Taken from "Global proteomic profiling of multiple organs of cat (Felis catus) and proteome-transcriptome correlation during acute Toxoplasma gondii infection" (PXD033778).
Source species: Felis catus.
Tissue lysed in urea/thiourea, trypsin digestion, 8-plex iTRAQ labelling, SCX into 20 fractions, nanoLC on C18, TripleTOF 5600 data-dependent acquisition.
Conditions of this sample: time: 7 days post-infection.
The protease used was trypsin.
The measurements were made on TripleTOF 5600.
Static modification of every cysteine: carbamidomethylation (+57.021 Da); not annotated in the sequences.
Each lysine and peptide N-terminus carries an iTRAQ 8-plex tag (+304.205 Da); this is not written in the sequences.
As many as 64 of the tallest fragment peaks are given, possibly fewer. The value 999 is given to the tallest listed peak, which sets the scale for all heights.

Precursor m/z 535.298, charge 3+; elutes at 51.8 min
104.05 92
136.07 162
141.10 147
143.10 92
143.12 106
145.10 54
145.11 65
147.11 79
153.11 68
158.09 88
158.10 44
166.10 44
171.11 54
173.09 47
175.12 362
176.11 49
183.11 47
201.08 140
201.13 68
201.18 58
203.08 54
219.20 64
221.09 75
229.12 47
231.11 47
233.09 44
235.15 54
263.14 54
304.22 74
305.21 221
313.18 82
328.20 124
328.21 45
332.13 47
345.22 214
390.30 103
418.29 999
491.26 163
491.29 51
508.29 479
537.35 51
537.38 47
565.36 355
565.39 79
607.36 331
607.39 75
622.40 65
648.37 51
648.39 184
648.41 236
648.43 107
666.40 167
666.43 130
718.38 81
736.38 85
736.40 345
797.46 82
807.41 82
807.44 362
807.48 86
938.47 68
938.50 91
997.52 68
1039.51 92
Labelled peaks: y1 (175.12); y3 (345.22); y4 (508.29); y5 (607.36); y6 (736.40); y7 (807.44); y8 (938.47); y9 (1039.51); b1 (418.29); b2 (565.36); b4 (797.46); b6 (997.52); y3-NH3 (328.20); y4-NH3 (491.26); y6-H2O (718.38); b3-H2O (648.41); a1 (390.30); a2 (537.38); int. GI-CO (143.12); int. GI (171.11); int. AE (201.08); int. YG (221.09); int. EV (229.12); int. TM (233.09); int. MAE (332.13); imm(M) (104.05); imm(Y) (136.07)
Sequences that fit:
1) IFTMAEVYGIR, 99%
PTMs: only the fixed ones
Backbone bonds with an ion: 9 of 10
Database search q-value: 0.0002
From protein: Importin N-terminal domain-containing protein (IPO9, A0ABI7WAX5)
Position in protein: 196-206